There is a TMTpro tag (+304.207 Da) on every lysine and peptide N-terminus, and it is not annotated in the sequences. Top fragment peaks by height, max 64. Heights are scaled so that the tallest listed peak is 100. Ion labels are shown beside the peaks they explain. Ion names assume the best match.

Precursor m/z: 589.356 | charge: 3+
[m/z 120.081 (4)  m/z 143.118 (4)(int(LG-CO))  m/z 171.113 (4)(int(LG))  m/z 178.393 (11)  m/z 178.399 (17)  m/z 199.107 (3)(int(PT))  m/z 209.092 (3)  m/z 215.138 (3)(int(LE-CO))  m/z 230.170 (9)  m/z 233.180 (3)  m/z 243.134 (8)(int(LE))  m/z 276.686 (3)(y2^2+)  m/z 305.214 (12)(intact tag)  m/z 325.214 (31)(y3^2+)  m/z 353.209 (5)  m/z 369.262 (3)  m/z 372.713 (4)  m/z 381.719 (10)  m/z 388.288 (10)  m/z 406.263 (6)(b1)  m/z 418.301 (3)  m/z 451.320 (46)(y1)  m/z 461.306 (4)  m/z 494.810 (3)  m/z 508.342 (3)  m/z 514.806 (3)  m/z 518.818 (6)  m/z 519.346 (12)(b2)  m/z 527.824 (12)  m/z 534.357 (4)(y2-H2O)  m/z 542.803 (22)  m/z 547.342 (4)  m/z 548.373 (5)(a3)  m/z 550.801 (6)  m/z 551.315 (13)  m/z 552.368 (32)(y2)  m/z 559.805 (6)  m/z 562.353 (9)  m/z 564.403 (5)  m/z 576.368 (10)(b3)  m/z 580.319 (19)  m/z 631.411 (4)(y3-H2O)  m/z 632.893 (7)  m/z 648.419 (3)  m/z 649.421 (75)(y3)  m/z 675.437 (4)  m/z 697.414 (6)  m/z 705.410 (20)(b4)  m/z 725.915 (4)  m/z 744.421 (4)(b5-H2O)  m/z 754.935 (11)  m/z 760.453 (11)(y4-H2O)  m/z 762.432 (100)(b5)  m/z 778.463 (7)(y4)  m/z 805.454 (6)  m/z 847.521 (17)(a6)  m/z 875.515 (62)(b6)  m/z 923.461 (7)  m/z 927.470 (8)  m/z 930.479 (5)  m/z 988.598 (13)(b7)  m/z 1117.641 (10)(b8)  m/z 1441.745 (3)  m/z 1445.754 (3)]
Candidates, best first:
1) TLGEGILEPTK, 0.99
Modifications: only the fixed ones
Molecular formula: C67[13C]14H138N14[15N]4O24
Intensity explained: 66%
Backbone bonds with an ion: 10 of 10
Protein: Bifunctional purine biosynthetic protein ADE5,7 (ADE57, P07244)
Residues: 667-677
Protein's organism: Saccharomyces cerevisiae

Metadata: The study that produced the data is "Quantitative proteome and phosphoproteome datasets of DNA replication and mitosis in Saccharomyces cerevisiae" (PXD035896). The specimen is from Saccharomyces cerevisiae. The proteins were cleaved with trypsin. The fragments were produced by HCD.